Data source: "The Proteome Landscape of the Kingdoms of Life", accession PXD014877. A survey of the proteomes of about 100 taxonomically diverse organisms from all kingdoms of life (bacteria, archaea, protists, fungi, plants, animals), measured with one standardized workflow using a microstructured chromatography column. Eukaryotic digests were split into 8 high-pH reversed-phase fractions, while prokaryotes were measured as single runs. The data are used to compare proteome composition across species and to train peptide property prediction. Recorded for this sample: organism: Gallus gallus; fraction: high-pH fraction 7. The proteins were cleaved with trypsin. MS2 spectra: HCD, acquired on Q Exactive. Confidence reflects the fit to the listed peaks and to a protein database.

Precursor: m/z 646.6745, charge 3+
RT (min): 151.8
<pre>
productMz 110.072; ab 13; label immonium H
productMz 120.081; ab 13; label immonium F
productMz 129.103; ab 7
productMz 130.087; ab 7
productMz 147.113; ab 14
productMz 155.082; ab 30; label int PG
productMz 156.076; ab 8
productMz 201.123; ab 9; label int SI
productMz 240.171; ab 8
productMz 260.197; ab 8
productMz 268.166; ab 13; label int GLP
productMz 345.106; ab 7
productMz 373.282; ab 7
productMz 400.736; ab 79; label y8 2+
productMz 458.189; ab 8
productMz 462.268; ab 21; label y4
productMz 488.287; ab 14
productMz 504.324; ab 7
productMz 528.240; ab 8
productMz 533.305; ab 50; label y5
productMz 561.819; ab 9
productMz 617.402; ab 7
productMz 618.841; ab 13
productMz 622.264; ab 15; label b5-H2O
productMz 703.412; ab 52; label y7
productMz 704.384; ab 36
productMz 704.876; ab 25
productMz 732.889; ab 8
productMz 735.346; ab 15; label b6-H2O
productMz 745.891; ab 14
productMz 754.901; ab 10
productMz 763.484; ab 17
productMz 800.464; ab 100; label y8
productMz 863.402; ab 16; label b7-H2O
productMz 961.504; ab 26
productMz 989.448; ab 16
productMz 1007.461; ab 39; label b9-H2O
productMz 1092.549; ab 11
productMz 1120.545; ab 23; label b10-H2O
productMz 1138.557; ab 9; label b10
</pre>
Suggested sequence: EPEFHLQSGLPGIASSIR, probability 60%; or something unlisted, probability 40%
Observed mass: 1937.002 Da